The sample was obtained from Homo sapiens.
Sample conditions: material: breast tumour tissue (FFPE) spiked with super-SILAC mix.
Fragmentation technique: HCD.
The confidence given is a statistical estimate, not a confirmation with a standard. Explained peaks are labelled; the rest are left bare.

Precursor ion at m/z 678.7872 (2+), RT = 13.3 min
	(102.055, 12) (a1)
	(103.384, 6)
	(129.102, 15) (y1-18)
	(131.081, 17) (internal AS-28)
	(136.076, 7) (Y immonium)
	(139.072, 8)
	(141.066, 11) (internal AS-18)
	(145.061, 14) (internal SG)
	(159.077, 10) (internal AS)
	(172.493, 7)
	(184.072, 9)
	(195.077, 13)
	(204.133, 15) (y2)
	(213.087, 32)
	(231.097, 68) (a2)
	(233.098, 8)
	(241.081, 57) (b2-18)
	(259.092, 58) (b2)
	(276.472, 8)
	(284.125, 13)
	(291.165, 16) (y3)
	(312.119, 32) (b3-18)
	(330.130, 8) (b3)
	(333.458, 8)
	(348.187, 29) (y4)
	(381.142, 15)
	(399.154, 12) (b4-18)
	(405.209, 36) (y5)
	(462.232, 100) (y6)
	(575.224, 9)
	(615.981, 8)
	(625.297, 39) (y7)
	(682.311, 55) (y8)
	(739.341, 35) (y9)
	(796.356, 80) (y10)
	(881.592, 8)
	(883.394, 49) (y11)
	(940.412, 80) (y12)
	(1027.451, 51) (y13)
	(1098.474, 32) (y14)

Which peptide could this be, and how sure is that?
1. EEASGSGGGYGGGSGK	0.99

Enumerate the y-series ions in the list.
y2, y3, y4, y5, y6, y7, y8, y9, y10, y11, y12, y13 and y14.

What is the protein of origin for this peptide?
Keratin, type I cytoskeletal 9 (KRT9, P35527), residues 604 to 619.